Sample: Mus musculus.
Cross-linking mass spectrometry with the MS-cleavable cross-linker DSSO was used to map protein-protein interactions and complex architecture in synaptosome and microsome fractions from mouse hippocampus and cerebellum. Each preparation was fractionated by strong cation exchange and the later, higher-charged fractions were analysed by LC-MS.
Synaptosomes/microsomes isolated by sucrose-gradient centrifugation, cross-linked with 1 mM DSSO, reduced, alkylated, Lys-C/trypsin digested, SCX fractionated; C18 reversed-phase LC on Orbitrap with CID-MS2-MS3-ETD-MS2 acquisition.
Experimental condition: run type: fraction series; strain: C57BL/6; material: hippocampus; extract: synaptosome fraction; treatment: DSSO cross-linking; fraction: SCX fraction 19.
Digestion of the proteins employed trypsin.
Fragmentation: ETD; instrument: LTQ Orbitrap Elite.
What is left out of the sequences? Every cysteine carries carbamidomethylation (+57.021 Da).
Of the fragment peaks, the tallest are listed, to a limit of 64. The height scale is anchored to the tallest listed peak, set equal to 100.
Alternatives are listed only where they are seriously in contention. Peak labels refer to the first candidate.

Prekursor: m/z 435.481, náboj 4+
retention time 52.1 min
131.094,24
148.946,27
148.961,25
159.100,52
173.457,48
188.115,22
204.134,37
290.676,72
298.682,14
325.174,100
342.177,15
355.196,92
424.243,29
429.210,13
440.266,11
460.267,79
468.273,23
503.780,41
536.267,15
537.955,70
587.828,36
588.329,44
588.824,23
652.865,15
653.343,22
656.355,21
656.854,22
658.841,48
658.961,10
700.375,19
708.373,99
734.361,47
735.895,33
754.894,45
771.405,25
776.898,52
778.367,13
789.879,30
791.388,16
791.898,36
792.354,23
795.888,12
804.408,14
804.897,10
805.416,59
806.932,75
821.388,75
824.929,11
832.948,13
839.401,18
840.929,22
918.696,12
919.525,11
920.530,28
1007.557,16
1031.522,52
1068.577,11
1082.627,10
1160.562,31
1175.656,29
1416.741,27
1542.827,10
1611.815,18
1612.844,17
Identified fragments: y2 = 204.134 | z1 = 131.094 | z2 = 188.115 | z3 = 325.174 | z4 = 424.243 | z5++ = 290.676 | z6++ = 355.196 | z8 = 919.525 | z8++ = 460.267 | z9++ = 503.780 | z11++ = 587.828 | z12++ = 656.355 | z16+++ = 537.955 | c4 = 342.177 | c5 = 429.210 | c8 = 734.361 | c9 = 821.388 | c11 = 1031.522 | c12 = 1160.562 | c13++ = 658.841 | c14++ = 708.373 | c15++ = 776.898 | c16++ = 805.416 | z8+H = 920.530 | z9+H = 1007.557 | z11+H = 1175.656 | z16+H = 1612.844 | z11++ isotope = 588.329 | z12++ isotope = 656.854
Proposed sequence: [Gln->pyro-Glu]-QAAASHAPSLPERVHGK (confidence 99%)
Formula: C75H119N25O23 | Monoisotopic mass: 1737.8911 Da | Matched intensity: 62% | Species: Mus musculus